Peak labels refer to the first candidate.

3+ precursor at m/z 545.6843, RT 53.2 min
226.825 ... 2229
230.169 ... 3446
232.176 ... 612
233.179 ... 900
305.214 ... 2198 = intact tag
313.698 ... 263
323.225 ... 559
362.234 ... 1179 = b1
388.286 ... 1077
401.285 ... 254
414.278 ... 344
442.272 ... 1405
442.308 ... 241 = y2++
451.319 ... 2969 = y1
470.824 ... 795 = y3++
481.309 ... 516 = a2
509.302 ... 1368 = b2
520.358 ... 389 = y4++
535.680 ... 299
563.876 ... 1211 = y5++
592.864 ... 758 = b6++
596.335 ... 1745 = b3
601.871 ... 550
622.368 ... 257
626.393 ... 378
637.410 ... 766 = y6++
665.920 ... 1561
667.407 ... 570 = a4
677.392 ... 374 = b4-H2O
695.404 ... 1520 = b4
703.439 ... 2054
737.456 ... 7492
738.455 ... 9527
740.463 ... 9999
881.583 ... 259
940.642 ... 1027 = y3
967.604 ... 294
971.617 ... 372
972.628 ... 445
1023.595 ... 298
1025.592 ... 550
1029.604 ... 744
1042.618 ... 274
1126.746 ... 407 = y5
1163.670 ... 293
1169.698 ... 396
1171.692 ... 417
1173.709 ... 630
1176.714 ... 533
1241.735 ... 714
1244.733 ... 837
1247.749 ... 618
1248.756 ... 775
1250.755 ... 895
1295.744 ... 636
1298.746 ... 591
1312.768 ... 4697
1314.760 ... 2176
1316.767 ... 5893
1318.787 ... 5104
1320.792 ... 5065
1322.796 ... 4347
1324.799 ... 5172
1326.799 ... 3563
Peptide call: [TMTpro]-GFSVGK[TMTpro]K[TMTpro] (90%)
Modifications: a TMTpro tag on the N-terminus, a TMTpro tag on K6 and a TMTpro tag on K7
Calculated monoisotopic mass: 1634.0337 Da
Share of listed intensity explained: 17%
Cleavages seen: 6 of 6
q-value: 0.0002
From protein: Short/branched chain specific acyl-CoA dehydrogenase, mitochondrial (Bd1973, Q6MLN4)
Residues: 200-206
Organism: Bdellovibrio bacteriovorus
Observed mass: 1634.031 Da
Order taken from the database: none

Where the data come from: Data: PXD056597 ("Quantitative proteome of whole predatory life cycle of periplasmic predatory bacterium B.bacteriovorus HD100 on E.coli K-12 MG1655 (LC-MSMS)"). Sample from Bdellovibrio bacteriovorus HD100. The protein sample was treated with trypsin for digestion. Mass spectrometer: Orbitrap Fusion Lumos.